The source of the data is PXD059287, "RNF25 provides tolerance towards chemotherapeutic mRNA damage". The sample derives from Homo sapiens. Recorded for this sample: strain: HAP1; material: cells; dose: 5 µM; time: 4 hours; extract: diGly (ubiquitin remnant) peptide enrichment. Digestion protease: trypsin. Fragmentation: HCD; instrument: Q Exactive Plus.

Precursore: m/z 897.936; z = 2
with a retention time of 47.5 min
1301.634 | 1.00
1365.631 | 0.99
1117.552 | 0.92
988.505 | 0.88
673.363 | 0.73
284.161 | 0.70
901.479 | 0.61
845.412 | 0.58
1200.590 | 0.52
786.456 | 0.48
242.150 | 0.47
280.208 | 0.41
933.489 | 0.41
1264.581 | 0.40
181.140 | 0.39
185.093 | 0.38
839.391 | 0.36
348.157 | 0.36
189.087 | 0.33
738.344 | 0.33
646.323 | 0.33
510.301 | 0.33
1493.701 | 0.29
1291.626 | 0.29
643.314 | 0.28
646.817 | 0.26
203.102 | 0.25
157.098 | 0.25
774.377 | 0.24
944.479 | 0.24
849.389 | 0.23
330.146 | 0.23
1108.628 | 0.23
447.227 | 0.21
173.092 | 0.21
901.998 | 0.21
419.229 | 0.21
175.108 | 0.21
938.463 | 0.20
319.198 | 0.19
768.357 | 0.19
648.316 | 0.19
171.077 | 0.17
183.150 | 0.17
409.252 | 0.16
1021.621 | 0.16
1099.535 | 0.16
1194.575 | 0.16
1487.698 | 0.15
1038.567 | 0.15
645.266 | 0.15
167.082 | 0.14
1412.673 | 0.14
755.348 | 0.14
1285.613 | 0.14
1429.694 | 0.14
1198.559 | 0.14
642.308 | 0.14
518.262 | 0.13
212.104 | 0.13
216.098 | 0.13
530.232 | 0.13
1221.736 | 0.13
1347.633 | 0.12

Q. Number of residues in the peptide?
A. 15 amino acid residues.

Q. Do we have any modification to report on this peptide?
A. The answer is yes: oxidation on M6 and a heavy SILAC label on R15.

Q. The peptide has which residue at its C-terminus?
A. R (arginine).

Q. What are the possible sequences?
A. STLQTM(+15.99)ESDIYTEVR(+6.02) 99%

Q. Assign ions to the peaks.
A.
1301.634 y11-CH4SO
1365.631 y11
1117.552 y9
988.505 y8
673.363 y5
284.161 b3-H2O
901.479 y7
845.412 y14-H2O 2+
1200.590 y10-CH4SO
786.456 y6
242.150 LQ internal
280.208 y2
1264.581 y10
181.140 y1
189.087 b2
738.344 y12-H2O 2+
510.301 y4
1493.701 y12
171.077 b2-H2O
409.252 y3
1099.535 y9-H2O
1429.694 y12-CH4SO
1347.633 y11-H2O

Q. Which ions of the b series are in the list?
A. b2.

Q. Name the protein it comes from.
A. Cytoskeleton-associated protein 4 (CKAP4, Q07065), residues 312 to 326.